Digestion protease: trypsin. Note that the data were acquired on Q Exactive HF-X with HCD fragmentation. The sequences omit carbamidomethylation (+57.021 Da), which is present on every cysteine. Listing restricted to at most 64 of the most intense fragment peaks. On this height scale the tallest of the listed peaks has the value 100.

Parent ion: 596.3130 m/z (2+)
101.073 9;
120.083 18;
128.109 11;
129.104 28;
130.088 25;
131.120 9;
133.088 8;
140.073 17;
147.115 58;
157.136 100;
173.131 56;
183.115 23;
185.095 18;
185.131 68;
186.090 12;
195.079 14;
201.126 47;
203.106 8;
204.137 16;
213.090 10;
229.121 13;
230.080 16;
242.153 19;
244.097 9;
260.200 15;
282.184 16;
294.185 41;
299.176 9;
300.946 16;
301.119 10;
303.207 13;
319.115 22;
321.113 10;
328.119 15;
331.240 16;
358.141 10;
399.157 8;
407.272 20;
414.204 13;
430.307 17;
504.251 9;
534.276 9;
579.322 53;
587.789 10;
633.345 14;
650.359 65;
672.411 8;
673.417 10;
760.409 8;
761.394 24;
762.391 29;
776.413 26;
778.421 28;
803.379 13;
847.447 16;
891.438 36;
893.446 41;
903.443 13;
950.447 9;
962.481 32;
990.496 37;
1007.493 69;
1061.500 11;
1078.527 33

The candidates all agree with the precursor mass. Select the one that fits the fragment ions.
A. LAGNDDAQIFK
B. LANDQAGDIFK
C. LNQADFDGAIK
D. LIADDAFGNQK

(B)

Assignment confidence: 99%
Peak labels:
immonium Q 101.073
immonium F 120.083
y1-H2O 129.104
y1-NH3 130.088
y1 147.115
a2 157.136
b2 185.131
int. AN 186.090
int. DI 229.121
int. ND 230.080
int. DQ 244.097
y2 294.185
b3 299.176
int. AND 301.119
int. NDQ 358.141
y3 407.272
b4 414.204
y9++ 504.251
y5 579.322
y6 650.359
y7-H2O 760.409
y7-NH3 761.394
y7 778.421
y8 893.446
y9 1007.493
y10-NH3 1061.500
y10 1078.527
Probably mixed in: VTVEEVNAAMK [z=2] - b2 201.126, y5 534.276, y6 633.345, y7 762.391, y8 891.438